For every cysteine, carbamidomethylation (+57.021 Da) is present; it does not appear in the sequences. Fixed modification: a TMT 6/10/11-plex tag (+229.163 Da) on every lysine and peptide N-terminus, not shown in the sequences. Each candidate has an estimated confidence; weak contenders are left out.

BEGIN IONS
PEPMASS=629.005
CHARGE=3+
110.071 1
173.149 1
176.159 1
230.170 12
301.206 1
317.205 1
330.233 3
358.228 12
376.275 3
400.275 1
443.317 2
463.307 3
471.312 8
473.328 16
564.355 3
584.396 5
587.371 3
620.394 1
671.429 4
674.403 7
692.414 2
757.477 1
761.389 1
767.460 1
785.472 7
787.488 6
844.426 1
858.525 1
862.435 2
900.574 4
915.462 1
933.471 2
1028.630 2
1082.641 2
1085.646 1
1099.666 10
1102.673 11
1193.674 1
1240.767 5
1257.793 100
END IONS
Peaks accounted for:
m/z 230.170: cleaved tag
m/z 376.275: y1
m/z 463.307: y2
m/z 564.355: y3
m/z 674.403: y4-H2O
m/z 692.414: y4
m/z 761.389: b5
m/z 787.488: y5-H2O
m/z 844.426: b6-H2O
m/z 862.435: b6
m/z 915.462: b7-H2O
m/z 933.471: b7
Candidate peptides:
  EVSTN(deam)TAM(ox)IQTSK (fairly high, 85%)
Modifications: deamidation on N5 and oxidation on M8 | Formula: C73[13C]8H139N17[15N]2O29S | Calculated monoisotopic mass: 1883.9916 Da | Matched intensity: 17% | Backbone bonds with an ion: 7 of 12 | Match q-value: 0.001 | Species: Homo sapiens | Order taken from the database: E1-N5, M8-I9

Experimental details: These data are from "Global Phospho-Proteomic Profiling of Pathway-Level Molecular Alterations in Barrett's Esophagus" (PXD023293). The sample was obtained from Homo sapiens. Experimental condition: material: esophageal biopsy; multiplexed: Barrett's esophagus, paired adjacent normal and non-Barrett's control biopsies. enzyme=trypsin. Spectra from Q Exactive HF-X. The software merged each recognised isotope cluster into one peak at charge 1.